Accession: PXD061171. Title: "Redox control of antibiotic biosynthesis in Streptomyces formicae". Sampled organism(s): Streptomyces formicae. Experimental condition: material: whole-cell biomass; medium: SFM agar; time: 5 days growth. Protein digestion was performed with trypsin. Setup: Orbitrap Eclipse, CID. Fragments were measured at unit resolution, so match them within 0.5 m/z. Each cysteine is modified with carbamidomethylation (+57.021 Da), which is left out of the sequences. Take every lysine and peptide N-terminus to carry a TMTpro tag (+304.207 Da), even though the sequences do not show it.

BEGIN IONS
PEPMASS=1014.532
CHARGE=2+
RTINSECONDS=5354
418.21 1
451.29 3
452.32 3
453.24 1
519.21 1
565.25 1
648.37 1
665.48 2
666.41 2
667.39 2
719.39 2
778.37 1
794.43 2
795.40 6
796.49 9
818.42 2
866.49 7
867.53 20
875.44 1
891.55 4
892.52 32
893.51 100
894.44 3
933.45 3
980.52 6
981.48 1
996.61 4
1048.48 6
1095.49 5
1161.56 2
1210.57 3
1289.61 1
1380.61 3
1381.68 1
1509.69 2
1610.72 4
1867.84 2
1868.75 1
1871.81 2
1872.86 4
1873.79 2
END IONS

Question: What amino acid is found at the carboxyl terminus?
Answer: Arginine (R).

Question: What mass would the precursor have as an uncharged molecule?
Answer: The neutral mass is 2027.049 Da, from (m/z − 1.00728) × 2.

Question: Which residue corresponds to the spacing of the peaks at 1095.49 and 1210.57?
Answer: The residue mass of aspartate (D) is 115.03, which matches the gap of 115.08.

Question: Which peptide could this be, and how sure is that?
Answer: {"LTEAVDDLQGYVTGSR": 0.99}

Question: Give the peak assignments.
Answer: 418.21 b1+, 648.37 b3+, 719.39 b4+, 818.42 b5+, 867.53 y8+, 933.45 b6+, 980.52 y9+, 981.48 y9+ 13C, 1048.48 b7+, 1095.49 y10+, 1161.56 b8+, 1210.57 y11+, 1289.61 b9+, 1380.61 y13+, 1381.68 y13+ 13C, 1610.72 y15+

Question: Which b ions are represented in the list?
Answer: b1, b3, b4, b5, b6, b7, b8 and b9.